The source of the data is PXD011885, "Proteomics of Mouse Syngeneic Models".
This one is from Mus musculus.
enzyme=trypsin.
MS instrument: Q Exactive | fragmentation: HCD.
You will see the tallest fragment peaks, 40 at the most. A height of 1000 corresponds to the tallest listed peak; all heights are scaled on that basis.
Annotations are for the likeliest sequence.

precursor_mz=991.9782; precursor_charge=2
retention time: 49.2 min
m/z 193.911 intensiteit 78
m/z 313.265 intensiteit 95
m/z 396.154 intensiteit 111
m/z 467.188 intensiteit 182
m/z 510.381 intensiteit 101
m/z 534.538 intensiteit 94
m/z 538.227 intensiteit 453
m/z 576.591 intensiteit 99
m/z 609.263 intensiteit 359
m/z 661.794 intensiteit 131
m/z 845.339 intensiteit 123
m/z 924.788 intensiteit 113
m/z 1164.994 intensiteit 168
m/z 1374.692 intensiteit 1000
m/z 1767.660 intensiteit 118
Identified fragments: 1374.692: y17 | 396.154: b3 | 467.188: b4 | 538.227: b5 | 609.263: b6
Rank 1: (+42.01)-SEHAAAPGPGPNGGGGGGAAPVR, about even
Observed mass: 1981.942 Da